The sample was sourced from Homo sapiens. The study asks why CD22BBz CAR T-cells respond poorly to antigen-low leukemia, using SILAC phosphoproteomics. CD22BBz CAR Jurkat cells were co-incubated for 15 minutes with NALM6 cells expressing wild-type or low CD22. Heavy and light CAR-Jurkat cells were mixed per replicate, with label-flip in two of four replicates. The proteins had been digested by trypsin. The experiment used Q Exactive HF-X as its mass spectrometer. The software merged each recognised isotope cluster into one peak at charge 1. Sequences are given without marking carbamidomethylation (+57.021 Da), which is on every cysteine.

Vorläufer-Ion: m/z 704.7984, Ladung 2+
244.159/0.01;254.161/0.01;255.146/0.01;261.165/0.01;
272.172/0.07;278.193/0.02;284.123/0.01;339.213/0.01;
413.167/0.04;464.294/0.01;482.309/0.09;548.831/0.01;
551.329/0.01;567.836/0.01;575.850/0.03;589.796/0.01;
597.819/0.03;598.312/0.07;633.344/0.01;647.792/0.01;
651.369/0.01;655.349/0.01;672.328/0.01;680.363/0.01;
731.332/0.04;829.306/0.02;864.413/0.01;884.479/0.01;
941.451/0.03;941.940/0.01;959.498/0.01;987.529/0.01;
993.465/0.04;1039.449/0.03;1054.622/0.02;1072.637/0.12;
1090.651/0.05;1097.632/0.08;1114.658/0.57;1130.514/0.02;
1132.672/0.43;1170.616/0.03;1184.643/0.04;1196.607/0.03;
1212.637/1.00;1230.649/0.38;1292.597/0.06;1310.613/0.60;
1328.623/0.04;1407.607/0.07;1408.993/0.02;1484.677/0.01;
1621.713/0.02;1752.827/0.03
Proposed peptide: RS[+79.9663]LS[+79.9663]RS[+79.9663]PLPR (prob. 0.85); none of these (prob. 0.15)
Chemical formula: C49H92N19O23P3; Explained intensity: 7%; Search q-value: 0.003; Protein: Isoform 3 of Cyclin-dependent kinase 12 (CDK12, Q9NYV4-3); Location: 340-349; Taxon: Homo sapiens; Order taken from the database: R1-S6, P7-L8, P9-R10
Interpreted peaks: y2 (272.172); y4 (482.309); y2-H2O (254.161); y2-NH3 (255.146); y4-H2O (464.294); y5-H3PO4 (551.329); y8-H3PO4 (987.529); b3-H3PO4 (339.213); b6-H3PO4 (829.306); b8-H3PO4 (1039.449)